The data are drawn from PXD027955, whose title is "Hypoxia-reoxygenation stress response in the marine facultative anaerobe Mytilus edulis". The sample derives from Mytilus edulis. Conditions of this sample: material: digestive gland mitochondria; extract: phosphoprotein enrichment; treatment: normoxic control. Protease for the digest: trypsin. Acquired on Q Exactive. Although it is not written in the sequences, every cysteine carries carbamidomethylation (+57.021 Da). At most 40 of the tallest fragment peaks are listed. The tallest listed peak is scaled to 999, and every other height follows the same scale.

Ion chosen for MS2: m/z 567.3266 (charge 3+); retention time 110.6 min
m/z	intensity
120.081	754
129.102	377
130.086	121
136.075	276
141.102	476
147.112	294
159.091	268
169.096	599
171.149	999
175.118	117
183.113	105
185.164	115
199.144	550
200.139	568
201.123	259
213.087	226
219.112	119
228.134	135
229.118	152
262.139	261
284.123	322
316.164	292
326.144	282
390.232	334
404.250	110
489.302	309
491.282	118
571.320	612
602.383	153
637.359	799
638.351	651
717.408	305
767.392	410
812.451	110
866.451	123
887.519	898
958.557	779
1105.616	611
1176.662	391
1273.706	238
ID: VVLDPAFAGLDIVKDK (99%)
Mods: none
Formula: C79H130N18O23
Monoisotopic mass: 1698.9556 Da
Precursor error: +1.4 ppm
Matched intensity: 73%
Bond coverage: 12 of 15
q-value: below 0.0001
Source protein: sphinganine-1-phosphate aldolase (MEDL_7266, A0A8S3QE47)
Location: 7-22
Organism: Mytilus edulis
Identified fragments:
120.081: Imm-F
129.102: y1-H2O+
130.086: y1-NH3+
141.102: int PA-CO
147.112: y1+
169.096: int PA
171.149: a2+
199.144: b2+
201.123: int LD-CO
213.087: int DP
219.112: int AF
229.118: int LD
262.139: y2+
284.123: int DPA
316.164: int PAF
390.232: y3+
489.302: y4+
602.383: y5+
637.359: y12++
717.408: y6+
887.519: y8+
958.557: y9+
1105.616: y10+
1176.662: y11+
1273.706: y12+